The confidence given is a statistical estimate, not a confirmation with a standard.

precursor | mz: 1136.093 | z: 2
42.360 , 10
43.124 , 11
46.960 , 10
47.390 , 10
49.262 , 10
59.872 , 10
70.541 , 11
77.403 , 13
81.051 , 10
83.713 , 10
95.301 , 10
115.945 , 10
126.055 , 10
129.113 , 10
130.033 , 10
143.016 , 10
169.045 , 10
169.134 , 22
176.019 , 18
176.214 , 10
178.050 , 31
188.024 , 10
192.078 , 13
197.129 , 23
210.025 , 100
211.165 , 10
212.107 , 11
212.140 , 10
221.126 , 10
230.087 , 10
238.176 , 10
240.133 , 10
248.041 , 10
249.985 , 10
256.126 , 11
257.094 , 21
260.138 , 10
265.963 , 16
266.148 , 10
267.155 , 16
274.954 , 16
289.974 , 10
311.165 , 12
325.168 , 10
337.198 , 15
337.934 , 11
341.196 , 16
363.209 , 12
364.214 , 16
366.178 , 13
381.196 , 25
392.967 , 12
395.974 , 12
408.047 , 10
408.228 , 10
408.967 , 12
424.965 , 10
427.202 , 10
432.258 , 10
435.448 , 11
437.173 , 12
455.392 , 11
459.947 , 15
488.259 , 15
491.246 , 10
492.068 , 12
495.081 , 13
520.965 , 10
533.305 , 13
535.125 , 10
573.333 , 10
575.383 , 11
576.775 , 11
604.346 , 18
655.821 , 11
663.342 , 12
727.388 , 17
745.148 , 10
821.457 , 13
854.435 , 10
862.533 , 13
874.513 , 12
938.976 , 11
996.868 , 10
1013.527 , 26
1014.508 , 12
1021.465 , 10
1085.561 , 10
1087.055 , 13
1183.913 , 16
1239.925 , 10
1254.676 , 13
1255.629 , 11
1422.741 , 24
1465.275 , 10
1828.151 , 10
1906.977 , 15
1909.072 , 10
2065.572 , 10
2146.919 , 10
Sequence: VPPAPAAGTSPAAVAGAASPAAAGGGAR (very likely)
Modifications: none; Molecular formula: C97H159N31O32; Calculated mass: 2270.1767 Da; Protein's organism: Chlamydomonas reinhardtii; Residues whose order the peaks leave open: V1-P2, P3-A4, P5-A6, G8-S10, A13-A15, G16-S19, P20-A22, A23-R28
Peak assignments: {"488.26": "y6+", "727.39": "y9+", "1013.53": "y13+", "1254.68": "y16+", "663.34": "y17++", "1422.74": "y18+", "1906.98": "y24+", "197.13": "b2+", "533.31": "b6+", "604.35": "b7+", "169.13": "a2+", "129.11": "immonium R"}

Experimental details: In terms of species, the sample is from Chlamydomonas reinhardtii. Sample details: strain: CC-503 cw92 mt+; material: cells; extract: nuclear proteins; medium: TAP medium; time: 24 h. Enzyme used for proteolysis: trypsin. MS/MS acquired on maXis.